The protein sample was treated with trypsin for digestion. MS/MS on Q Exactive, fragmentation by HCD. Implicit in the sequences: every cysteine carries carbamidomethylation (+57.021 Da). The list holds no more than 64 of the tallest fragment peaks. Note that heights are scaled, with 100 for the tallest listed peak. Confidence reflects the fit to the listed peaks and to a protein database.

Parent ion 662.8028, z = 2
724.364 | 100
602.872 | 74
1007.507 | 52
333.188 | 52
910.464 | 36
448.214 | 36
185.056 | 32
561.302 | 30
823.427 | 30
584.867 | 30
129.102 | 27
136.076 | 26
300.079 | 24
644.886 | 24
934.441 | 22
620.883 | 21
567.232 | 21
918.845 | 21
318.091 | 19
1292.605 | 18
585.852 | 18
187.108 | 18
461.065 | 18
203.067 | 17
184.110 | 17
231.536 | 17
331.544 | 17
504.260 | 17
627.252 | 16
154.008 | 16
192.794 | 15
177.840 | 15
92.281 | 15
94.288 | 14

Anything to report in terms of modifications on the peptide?
Modifications to report: none.

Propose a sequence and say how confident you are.
DSDPSVYLDGTR (99%)

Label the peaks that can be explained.
333.19 y3, 448.21 y4, 561.30 y5, 724.36 y6, 823.43 y7, 910.46 y8, 1007.51 y9, 504.26 y9^2, 203.07 b2, 318.09 b3, 185.06 b2-H2O, 300.08 b3-H2O, 187.11 int(SV), 136.08 imm(Y)

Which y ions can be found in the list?
y3, y4, y5, y6, y7, y8 and y9.

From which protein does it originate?
Mannosylglycoprotein endo-beta-mannosidase (EBM, Q75W54, Arabidopsis thaliana), residues 494 to 505 (shared; other genes: 2).